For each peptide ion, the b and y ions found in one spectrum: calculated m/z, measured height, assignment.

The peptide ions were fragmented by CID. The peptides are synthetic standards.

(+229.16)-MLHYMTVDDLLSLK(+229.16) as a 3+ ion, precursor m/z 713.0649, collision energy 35
peak 361.211 / 1 [b1]
peak 376.276 / 55 [y1]
peak 387.712 / 3 [b4^2+]
peak 453.232 / 3 [b5^2+]
peak 474.295 / 1 [b2]
peak 489.360 / 41 [y2]
peak 503.756 / 4 [b6^2+]
peak 553.290 / 4 [b7^2+]
peak 566.345 / 2 [y8^2+]
peak 576.392 / 65 [y3]
peak 610.804 / 2 [b8^2+]
peak 611.354 / 12 [b3]
peak 616.869 / 3 [y9^2+]
peak 668.317 / 67 [b9^2+]
peak 682.389 / 6 [y10^2+]
peak 689.476 / 30 [y4]
peak 724.859 / 47 [b10^2+]
peak 763.921 / 2 [y11^2+]
peak 774.417 / 2 [b4]
peak 781.401 / 100 [b11^2+]
peak 802.560 / 4 [y5]
peak 824.917 / 54 [b12^2+]
peak 832.450 / 1 [y12^2+]
peak 881.459 / 10 [b13^2+]
peak 905.457 / 4 [b5]
peak 917.587 / 5 [y6]
peak 1006.505 / 1 [b6]
peak 1032.614 / 5 [y7]
peak 1105.574 / 1 [b7]
peak 1131.682 / 1 [y8]

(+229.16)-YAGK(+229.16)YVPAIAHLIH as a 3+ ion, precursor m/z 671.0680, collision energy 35
peak 269.161 / 8 [y2]
peak 382.245 / 2 [y3]
peak 393.234 / 1 [b1]
peak 439.779 / 1 [b4^2+]
peak 485.795 / 1 [y9^2+]
peak 519.304 / 3 [y4]
peak 521.292 / 8 [b3]
peak 567.327 / 2 [y10^2+]
peak 570.845 / 38 [b6^2+]
peak 590.341 / 3 [y5]
peak 619.371 / 34 [b7^2+]
peak 654.889 / 12 [b8^2+]
peak 711.431 / 28 [b9^2+]
peak 746.950 / 100 [b10^2+]
peak 774.462 / 2 [y7]
peak 809.985 / 2 [y13^2+]
peak 815.479 / 52 [b11^2+]
peak 871.515 / 39 [y8]
peak 928.564 / 64 [b13^2+]
peak 970.583 / 1 [y9]
peak 1041.613 / 1 [b5]
peak 1140.682 / 4 [b6]
peak 1492.893 / 2 [b10]

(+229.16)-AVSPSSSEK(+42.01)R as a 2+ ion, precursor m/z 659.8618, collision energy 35
peak 301.207 / 56 [b1]
peak 345.224 / 90 [y2]
peak 400.276 / 60 [b2]
peak 416.712 / 2 [y7^2+]
peak 460.228 / 4 [y8^2+]
peak 474.267 / 4 [y3]
peak 487.308 / 58 [b3]
peak 561.299 / 7 [y4]
peak 572.806 / 2 [b9^2+]
peak 584.361 / 2 [b4]
peak 648.331 / 9 [y5]
peak 671.393 / 15 [b5]
peak 735.363 / 9 [y6]
peak 758.425 / 14 [b6]
peak 832.416 / 69 [y7]
peak 845.457 / 18 [b7]
peak 919.448 / 73 [y8]
peak 974.499 / 100 [b8]
peak 1018.516 / 46 [y9]
peak 1144.605 / 25 [b9]

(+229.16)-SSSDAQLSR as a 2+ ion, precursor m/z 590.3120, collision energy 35
peak 175.119 / 4 [y1]
peak 262.151 / 2 [y2]
peak 287.669 / 2 [y5^2+]
peak 317.202 / 9 [b1]
peak 345.182 / 4 [y6^2+]
peak 375.235 / 2 [y3]
peak 404.234 / 2 [b2]
peak 432.215 / 44 [y8^2+]
peak 491.266 / 7 [b3]
peak 503.294 / 7 [y4]
peak 574.331 / 100 [y5]
peak 606.293 / 98 [b4]
peak 677.330 / 7 [b5]
peak 689.358 / 2 [y6]
peak 776.390 / 4 [y7]
peak 805.389 / 18 [b6]
peak 863.422 / 9 [y8]
peak 918.473 / 13 [b7]
peak 1005.505 / 9 [b8]

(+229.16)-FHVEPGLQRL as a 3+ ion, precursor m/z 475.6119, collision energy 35
peak 257.652 / 6 [b2^2+]
peak 288.203 / 2 [y2]
peak 293.687 / 1 [y5^2+]
peak 307.187 / 16 [b3^2+]
peak 342.214 / 93 [y6^2+]
peak 371.708 / 100 [b4^2+]
peak 377.239 / 1 [b1]
peak 406.735 / 1 [y7^2+]
peak 416.262 / 6 [y3]
peak 420.234 / 5 [b5^2+]
peak 448.745 / 2 [b6^2+]
peak 456.269 / 1 [y8^2+]
peak 505.287 / 1 [b7^2+]
peak 514.298 / 32 [b2]
peak 529.346 / 4 [y4]
peak 586.367 / 10 [y5]
peak 613.366 / 10 [b3]
peak 683.420 / 72 [y6]
peak 742.409 / 40 [b4]
peak 812.462 / 5 [y7]

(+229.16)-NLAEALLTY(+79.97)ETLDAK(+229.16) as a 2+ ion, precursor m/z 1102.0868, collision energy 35
peak 344.213 / 9 [b1]
peak 376.276 / 69 [y1]
peak 447.313 / 76 [y2]
peak 457.297 / 13 [b2]
peak 528.334 / 36 [b3]
peak 562.340 / 30 [y3]
peak 574.776 / 5 [y7^2+]
peak 625.299 / 5 [y8^2+]
peak 657.377 / 57 [b4]
peak 675.424 / 14 [y4]
peak 681.841 / 8 [y9^2+]
peak 728.414 / 61 [b5]
peak 738.383 / 6 [y10^2+]
peak 773.902 / 19 [y11^2+]
peak 776.472 / 25 [y5]
peak 838.423 / 17 [y12^2+]
peak 841.498 / 80 [b6]
peak 873.942 / 25 [y13^2+]
peak 905.514 / 29 [y6]
peak 930.484 / 29 [y14^2+]
peak 954.582 / 70 [b7]
peak 1055.630 / 100 [b8]
peak 1148.544 / 24 [y7]
peak 1249.591 / 55 [y8]
peak 1298.660 / 7 [b9]
peak 1362.676 / 46 [y9]
peak 1427.702 / 18 [b10]
peak 1475.760 / 28 [y10]
peak 1528.750 / 16 [b11]
peak 1546.797 / 24 [y11]
peak 1641.834 / 7 [b12]
peak 1675.839 / 8 [y12]
peak 1746.876 / 12 [y13]
peak 1756.861 / 49 [b13]
peak 1827.898 / 19 [b14]
peak 1859.960 / 11 [y14]

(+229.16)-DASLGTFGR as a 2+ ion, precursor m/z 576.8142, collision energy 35
peak 175.119 / 8 [y1]
peak 232.140 / 3 [y2]
peak 345.197 / 73 [b1]
peak 379.209 / 12 [y3]
peak 416.234 / 17 [b2]
peak 480.257 / 4 [y4]
peak 503.266 / 29 [b3]
peak 537.278 / 25 [y5]
peak 616.350 / 30 [b4]
peak 650.362 / 15 [y6]
peak 673.372 / 33 [b5]
peak 737.394 / 27 [y7]
peak 774.419 / 53 [b6]
peak 808.431 / 100 [y8]
peak 921.488 / 25 [b7]
peak 978.509 / 30 [b8]

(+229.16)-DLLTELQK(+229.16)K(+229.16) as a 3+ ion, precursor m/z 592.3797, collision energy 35
peak 345.197 / 38 [b1]
peak 367.270 / 9 [y2^2+]
peak 376.276 / 50 [y1]
peak 431.300 / 22 [y3^2+]
peak 458.281 / 28 [b2]
peak 487.842 / 100 [y4^2+]
peak 552.363 / 19 [y5^2+]
peak 571.365 / 56 [b3]
peak 602.887 / 38 [y6^2+]
peak 659.429 / 47 [y7^2+]
peak 672.413 / 9 [b4]
peak 700.432 / 38 [b8^2+]
peak 715.971 / 50 [y8^2+]
peak 733.534 / 16 [y2]
peak 801.456 / 66 [b5]
peak 861.592 / 6 [y3]
peak 914.540 / 9 [b6]
peak 974.676 / 3 [y4]
peak 1042.598 / 6 [b7]

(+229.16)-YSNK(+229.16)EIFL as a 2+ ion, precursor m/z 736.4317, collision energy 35
peak 393.234 / 6 [b1]
peak 476.287 / 7 [b4^2+]
peak 480.266 / 3 [b2]
peak 540.319 / 76 [y7^2+]
peak 594.308 / 3 [b3]
peak 597.350 / 100 [b6^2+]
peak 670.884 / 63 [b7^2+]
peak 878.555 / 3 [y5]
peak 992.598 / 3 [y6]
peak 1079.630 / 14 [y7]
peak 1080.609 / 7 [b5]
peak 1193.693 / 2 [b6]

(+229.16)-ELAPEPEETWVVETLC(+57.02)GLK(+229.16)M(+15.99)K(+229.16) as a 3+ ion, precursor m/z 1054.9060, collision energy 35
peak 359.213 / 33 [b1]
peak 376.276 / 17 [y1]
peak 472.297 / 42 [b2]
peak 543.334 / 92 [b3]
peak 769.429 / 75 [b5]
peak 777.443 / 17 [y9^2+]
peak 880.569 / 17 [y3]
peak 969.551 / 8 [y12^2+]
peak 993.653 / 8 [y4]
peak 995.525 / 17 [b7]
peak 1020.075 / 17 [y13^2+]
peak 1124.567 / 17 [b8]
peak 1197.644 / 50 [y16^2+]
peak 1210.705 / 25 [y6]
peak 1225.615 / 25 [b9]
peak 1310.692 / 100 [y18^2+]
peak 1320.703 / 42 [b19^2+]
peak 1323.789 / 8 [y7]
peak 1346.211 / 25 [y19^2+]
peak 1394.221 / 17 [b20^2+]
peak 1402.753 / 17 [y20^2+]
peak 1411.694 / 17 [b10]
peak 1424.837 / 17 [y8]
peak 1510.763 / 8 [b11]
peak 1553.880 / 8 [y9]
peak 1652.948 / 8 [y10]

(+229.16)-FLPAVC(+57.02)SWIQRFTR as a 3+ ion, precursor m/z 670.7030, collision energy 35
peak 276.167 / 3 [y2]
peak 354.201 / 1 [y5^2+]
peak 377.239 / 34 [b1]
peak 410.743 / 2 [y6^2+]
peak 423.235 / 9 [y3]
peak 490.323 / 45 [b2]
peak 503.783 / 4 [y7^2+]
peak 547.299 / 9 [y8^2+]
peak 579.336 / 1 [y4]
peak 587.375 / 9 [b3]
peak 627.314 / 3 [y9^2+]
peak 658.413 / 60 [b4]
peak 676.848 / 2 [y10^2+]
peak 707.395 / 3 [y5]
peak 712.367 / 3 [y11^2+]
peak 757.481 / 43 [b5]
peak 760.893 / 100 [y12^2+]
peak 794.437 / 19 [b11^2+]
peak 817.435 / 51 [y13^2+]
peak 820.479 / 4 [y6]
peak 867.971 / 16 [b12^2+]
peak 917.512 / 16 [b6]
peak 918.495 / 62 [b13^2+]
peak 1004.544 / 16 [b7]
peak 1006.558 / 4 [y7]
peak 1093.590 / 2 [y8]
peak 1190.623 / 4 [b8]
peak 1253.621 / 1 [y9]
peak 1303.707 / 3 [b9]
peak 1431.766 / 1 [b10]

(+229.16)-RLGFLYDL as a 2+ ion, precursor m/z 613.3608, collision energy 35
peak 352.226 / 1 [b4^2+]
peak 386.271 / 1 [b1]
peak 408.768 / 4 [b5^2+]
peak 490.300 / 10 [b6^2+]
peak 499.355 / 6 [b2]
peak 547.813 / 100 [b7^2+]
peak 556.377 / 2 [b3]
peak 703.445 / 1 [b4]
peak 816.529 / 3 [b5]
peak 979.593 / 2 [b6]

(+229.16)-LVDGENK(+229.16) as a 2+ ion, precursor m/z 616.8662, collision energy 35
peak 343.254 / 19 [b1]
peak 376.276 / 20 [y1]
peak 442.323 / 15 [b2]
peak 490.319 / 19 [y2]
peak 557.350 / 98 [b3]
peak 676.383 / 100 [y4]
peak 743.414 / 13 [b5]
peak 791.410 / 27 [y5]
peak 857.457 / 8 [b6]
peak 890.478 / 29 [y6]

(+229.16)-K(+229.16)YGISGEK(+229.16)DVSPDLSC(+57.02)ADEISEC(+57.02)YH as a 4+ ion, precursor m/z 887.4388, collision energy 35
peak 319.140 / 3 [y2]
peak 375.749 / 2 [b2^2+]
peak 404.260 / 4 [b3^2+]
peak 460.802 / 4 [b4^2+]
peak 479.171 / 5 [y3]
peak 504.318 / 3 [b5^2+]
peak 517.655 / 2 [b8^3+]
peak 532.829 / 2 [b6^2+]
peak 555.997 / 49 [b9^3+]
peak 587.428 / 3 [b1]
peak 589.020 / 14 [b10^3+]
peak 597.350 / 4 [b7^2+]
peak 608.213 / 7 [y4]
peak 618.031 / 32 [b11^3+]
peak 650.382 / 2 [b12^3+]
peak 688.724 / 100 [b13^3+]
peak 695.245 / 29 [y5]
peak 726.419 / 36 [b14^3+]
peak 742.295 / 1 [y12^2+]
peak 750.491 / 4 [b2]
peak 755.430 / 30 [b15^3+]
peak 775.979 / 5 [b8^2+]
peak 785.354 / 1 [y18^3+]
peak 799.809 / 4 [y13^2+]
peak 807.513 / 2 [b3]
peak 808.329 / 23 [y6]
peak 808.773 / 19 [b16^3+]
peak 828.368 / 3 [y19^3+]
peak 832.452 / 23 [b17^3+]
peak 833.493 / 54 [b9^2+]
peak 847.375 / 2 [y20^3+]
peak 848.335 / 5 [y14^2+]
peak 870.794 / 52 [b18^3+]
peak 876.386 / 2 [y21^3+]
peak 913.809 / 86 [b19^3+]
peak 920.597 / 4 [b4]
peak 926.543 / 38 [b11^2+]
peak 937.372 / 11 [y7]
peak 941.385 / 24 [y16^2+]
peak 951.503 / 39 [b20^3+]
peak 975.069 / 16 [b12^2+]
peak 980.514 / 7 [b21^3+]
peak 1007.629 / 2 [b5]
peak 1023.528 / 12 [b22^3+]
peak 1032.583 / 33 [b13^2+]
peak 1052.399 / 18 [y8]
peak 1076.872 / 20 [b23^3+]
peak 1089.125 / 17 [b14^2+]
peak 1123.436 / 18 [y9]
peak 1131.226 / 28 [b24^3+]
peak 1132.641 / 14 [b15^2+]
peak 1177.528 / 1 [y18^2+]
peak 1193.693 / 2 [b7]
peak 1212.656 / 1 [b16^2+]
peak 1248.175 / 4 [b17^2+]
peak 1270.560 / 1 [y20^2+]
peak 1283.467 / 6 [y10]
peak 1305.688 / 7 [b18^2+]
peak 1314.076 / 2 [y21^2+]
peak 1370.499 / 15 [y11]
peak 1426.751 / 4 [b20^2+]
peak 1483.583 / 6 [y12]
peak 1695.662 / 3 [y14]
peak 1696.336 / 1 [b24^2+]
peak 1881.763 / 2 [y16]